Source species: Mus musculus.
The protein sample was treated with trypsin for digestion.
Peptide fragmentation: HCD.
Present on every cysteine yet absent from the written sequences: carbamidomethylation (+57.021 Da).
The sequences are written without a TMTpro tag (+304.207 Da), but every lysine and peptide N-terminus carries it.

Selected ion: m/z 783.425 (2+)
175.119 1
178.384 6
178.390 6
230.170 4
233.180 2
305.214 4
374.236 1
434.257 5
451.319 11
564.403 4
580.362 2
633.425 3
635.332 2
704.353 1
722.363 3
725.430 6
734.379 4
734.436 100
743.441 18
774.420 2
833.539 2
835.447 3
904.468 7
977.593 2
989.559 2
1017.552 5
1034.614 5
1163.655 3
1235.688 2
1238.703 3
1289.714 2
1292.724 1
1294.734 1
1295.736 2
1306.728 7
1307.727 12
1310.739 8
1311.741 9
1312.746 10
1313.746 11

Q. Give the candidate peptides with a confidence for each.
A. EGGSSLS[Phospho]IK
Assignment confidence: 99%

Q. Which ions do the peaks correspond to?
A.
305.214  whole tag
434.257  b1
451.319  y1
564.403  y2
633.425  y3-H3PO4
635.332  b4
704.353  b5-H2O
722.363  b5
734.436  precursor-H3PO4 2+
774.420  precursor-H2O 2+
833.539  y5-H3PO4
835.447  b6
904.468  b7-H3PO4
977.593  y7-H3PO4
1017.552  b8-H3PO4
1034.614  y8-H3PO4

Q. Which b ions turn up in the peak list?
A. b1, b4, b5 and b6.

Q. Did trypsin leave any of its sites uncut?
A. The peptide contains none.

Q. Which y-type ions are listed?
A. y1 and y2.